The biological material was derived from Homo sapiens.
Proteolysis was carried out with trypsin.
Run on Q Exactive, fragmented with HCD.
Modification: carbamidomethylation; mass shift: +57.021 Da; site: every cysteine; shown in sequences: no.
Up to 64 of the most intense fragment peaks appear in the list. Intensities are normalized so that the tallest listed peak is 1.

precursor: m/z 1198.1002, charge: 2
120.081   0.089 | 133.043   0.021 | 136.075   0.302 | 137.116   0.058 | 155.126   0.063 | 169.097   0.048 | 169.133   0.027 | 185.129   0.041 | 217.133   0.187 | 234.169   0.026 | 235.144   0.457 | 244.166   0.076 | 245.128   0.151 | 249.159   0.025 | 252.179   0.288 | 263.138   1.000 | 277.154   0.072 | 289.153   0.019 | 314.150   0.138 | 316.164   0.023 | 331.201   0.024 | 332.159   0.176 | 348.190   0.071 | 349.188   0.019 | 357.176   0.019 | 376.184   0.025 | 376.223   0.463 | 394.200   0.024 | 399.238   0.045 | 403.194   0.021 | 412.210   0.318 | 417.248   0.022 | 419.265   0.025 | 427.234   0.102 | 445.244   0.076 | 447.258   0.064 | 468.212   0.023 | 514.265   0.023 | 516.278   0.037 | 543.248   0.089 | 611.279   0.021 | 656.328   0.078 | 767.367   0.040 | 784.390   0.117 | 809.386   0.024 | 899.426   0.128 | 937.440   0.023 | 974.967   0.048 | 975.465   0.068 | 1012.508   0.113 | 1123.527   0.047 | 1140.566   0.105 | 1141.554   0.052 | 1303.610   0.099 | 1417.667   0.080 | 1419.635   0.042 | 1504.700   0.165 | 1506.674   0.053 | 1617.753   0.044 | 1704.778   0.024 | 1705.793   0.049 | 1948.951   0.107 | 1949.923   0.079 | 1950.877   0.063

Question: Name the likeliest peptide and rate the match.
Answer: VYLAPFSLSNYQLDQLMCPK[Label:13C(6)15N(2)]
Match probability: 99%
Other contenders: none

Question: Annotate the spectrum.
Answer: 120.081: imm(F), 133.043: imm(C(cam)), 136.075: imm(Y), 137.116: y1-H2O, 155.126: y1, 169.097: internal AP, 185.129: internal LA, 234.169: y2-H2O, 235.144: a2, 245.128: b2-H2O, 249.159: internal YL-CO, 252.179: y2, 263.138: b2, 277.154: internal YL, 314.150: internal PFS-H2O, 316.164: internal APF, 332.159: internal PFS, 348.190: internal YLA, 357.176: internal QLD, 376.223: b3, 394.200: y3-H2O, 403.194: internal APFS, 412.210: y3, 419.265: a4, 445.244: internal YLAP, 447.258: b4, 543.248: y4, 656.328: y5, 767.367: y6-NH3, 784.390: y6, 809.386: y13 2+, 899.426: y7, 974.967: y16 2+, 975.465: y16 2+ isotope, 1012.508: y8, 1123.527: y9-NH3, 1140.566: y9, 1303.610: y10, 1417.667: y11, 1504.700: y12, 1617.753: y13, 1948.951: y16

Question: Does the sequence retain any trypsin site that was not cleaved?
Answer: Missed sites: 0.

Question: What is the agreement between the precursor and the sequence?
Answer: Calculated m/z 1198.0994 implies an error of +0.6 ppm.

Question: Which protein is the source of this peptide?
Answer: WD repeat-containing protein 76 (WDR76, Q9H967), residues 49 to 68.